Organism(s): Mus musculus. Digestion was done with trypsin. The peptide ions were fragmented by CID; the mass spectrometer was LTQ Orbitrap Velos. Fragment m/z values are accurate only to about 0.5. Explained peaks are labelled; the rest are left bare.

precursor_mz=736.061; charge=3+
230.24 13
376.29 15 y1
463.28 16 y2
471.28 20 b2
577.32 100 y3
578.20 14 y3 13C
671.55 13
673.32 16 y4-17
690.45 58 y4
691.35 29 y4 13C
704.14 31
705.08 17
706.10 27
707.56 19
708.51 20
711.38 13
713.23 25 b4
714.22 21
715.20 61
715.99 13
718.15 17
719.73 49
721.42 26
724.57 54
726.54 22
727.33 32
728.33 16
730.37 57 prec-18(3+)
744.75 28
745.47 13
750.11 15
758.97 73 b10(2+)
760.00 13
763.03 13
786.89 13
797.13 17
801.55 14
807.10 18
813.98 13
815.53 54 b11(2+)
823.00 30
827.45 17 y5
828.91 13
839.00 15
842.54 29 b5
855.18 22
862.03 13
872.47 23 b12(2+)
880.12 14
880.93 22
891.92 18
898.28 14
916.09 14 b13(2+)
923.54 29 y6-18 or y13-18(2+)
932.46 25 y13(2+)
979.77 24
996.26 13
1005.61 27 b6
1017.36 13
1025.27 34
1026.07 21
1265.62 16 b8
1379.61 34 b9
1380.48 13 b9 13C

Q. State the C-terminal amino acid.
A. Lysine [K].

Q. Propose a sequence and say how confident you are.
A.
1. [+229.1629]-IQEIEYMENHINSK[+229.1629] - 99%

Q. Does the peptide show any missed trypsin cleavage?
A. No missed cleavages.

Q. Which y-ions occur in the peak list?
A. y1, y2, y3, y4, y5 and y13.